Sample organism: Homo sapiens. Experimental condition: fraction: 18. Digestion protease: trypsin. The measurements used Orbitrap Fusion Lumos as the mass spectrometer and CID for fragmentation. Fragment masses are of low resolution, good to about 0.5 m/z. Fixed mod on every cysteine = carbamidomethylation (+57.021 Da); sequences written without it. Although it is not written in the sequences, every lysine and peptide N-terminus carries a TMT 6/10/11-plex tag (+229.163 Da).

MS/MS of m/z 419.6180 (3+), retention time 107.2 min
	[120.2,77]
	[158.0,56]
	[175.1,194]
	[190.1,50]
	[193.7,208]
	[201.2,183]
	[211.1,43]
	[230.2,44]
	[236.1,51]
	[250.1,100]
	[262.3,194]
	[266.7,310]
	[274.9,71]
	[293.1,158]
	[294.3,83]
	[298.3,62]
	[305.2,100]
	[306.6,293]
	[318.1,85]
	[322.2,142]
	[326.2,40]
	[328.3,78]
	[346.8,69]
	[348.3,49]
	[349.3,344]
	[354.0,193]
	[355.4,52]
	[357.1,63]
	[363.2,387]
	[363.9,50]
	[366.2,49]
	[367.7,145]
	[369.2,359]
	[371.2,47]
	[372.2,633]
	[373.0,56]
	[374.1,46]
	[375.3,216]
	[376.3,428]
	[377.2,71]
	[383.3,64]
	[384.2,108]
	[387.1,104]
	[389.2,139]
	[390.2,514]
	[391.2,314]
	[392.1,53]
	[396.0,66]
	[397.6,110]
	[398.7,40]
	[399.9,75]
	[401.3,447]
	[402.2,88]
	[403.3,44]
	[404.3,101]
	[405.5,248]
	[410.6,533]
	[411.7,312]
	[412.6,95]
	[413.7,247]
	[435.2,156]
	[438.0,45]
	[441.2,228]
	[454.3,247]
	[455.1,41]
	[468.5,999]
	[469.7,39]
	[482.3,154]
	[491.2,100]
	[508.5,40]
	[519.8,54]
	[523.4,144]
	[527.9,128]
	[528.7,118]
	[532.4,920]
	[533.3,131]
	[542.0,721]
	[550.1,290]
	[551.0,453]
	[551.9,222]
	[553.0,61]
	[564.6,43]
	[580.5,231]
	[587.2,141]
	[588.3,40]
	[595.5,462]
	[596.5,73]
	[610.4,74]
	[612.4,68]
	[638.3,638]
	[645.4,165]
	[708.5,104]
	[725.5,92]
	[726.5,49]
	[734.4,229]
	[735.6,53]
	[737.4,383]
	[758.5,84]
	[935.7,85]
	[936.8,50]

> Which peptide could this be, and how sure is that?
RLLLPLFR
ID confidence: 99%

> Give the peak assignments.
* 175.1 = y1+
* 322.2 = y2+
* 435.2 = y3+
* 532.4 = y4+
* 266.7 = y4++
* 645.4 = y5+
* 758.5 = y6+
* 193.7 = b1++
* 250.1 = b2++
* 612.4 = b3+
* 725.5 = b4+
* 363.2 = b4++
* 935.7 = b6+
* 468.5 = b6++
* 542.0 = b7++
* 305.2 = y2-NH3+
* 482.3 = b2-NH3+
* 413.7 = precursor-H2O+++
* 120.2 = imm F
* 533.3 = y4+ 13C
* 726.5 = b4+ 13C
* 936.8 = b6+ 13C

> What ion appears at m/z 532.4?
m/z 532.4 represents y4+, namely the last 4 residues (PLFR), charge 1+.

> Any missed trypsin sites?
The count is 1, after R1.

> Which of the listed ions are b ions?
b1, b2, b3, b4, b6 and b7.